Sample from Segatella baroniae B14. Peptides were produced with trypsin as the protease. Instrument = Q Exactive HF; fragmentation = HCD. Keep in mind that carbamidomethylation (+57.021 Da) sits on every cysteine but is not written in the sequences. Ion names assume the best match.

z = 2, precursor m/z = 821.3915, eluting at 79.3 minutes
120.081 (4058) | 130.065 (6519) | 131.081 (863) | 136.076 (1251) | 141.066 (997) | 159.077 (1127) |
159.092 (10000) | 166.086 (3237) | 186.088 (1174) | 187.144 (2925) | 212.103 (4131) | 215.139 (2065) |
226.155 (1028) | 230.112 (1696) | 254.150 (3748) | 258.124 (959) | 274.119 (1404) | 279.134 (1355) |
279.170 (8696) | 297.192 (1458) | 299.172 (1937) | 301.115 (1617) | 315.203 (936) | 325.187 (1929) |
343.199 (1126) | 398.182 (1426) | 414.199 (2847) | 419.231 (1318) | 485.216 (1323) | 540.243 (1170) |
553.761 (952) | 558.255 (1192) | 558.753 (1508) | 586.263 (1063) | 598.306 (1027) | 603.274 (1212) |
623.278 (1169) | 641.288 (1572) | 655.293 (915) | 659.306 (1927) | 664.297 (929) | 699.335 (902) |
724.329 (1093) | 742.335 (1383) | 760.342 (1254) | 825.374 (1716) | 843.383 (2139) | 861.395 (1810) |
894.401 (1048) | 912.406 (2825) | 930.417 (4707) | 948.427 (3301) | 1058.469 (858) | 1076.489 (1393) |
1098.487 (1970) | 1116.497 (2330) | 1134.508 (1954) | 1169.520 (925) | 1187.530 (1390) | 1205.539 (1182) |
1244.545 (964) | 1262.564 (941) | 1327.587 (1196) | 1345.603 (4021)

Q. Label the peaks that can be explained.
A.
* 120.08 = imm(F)
* 131.08 = int GT-CO
* 141.07 = int GT-H2O
* 159.08 = int GT
* 159.09 = imm(W)
* 166.09 = y1
* 186.09 = int GQ
* 187.14 = int TL-CO
* 212.10 = int AGT-H2O
* 215.14 = int TL
* 230.11 = int AGT
* 258.12 = int WA
* 274.12 = int SW
* 279.17 = y2
* 299.17 = b3
* 301.12 = int GQD
* 343.20 = int AGTL
* 414.20 = b4
* 419.23 = y4-H2O
* 540.24 = b6-H2O
* 558.26 = b6
* 641.29 = b7-H2O
* 659.31 = b7
* 742.34 = b8-H2O
* 760.34 = b8
* 843.38 = b9-H2O
* 861.40 = b9
* 930.42 = b10-H2O
* 948.43 = b10
* 1116.50 = b11-H2O
* 1134.51 = b11
* 1187.53 = b12-H2O
* 1205.54 = b12
* 1244.55 = b13-H2O
* 1262.56 = b13
* 1345.60 = b14-H2O

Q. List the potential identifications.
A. IGQDGSTTTSWAGTLF - 99%

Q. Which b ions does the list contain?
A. b3, b4, b6, b7, b8, b9, b10, b11, b12 and b13.

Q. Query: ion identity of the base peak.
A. The peak at m/z 159.092 is imm(W): the immonium ion of tryptophan.

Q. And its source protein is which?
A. Outer membrane protein (PBR_0331, D8DXY2), residues 288 to 303.

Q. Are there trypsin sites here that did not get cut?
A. No site was missed.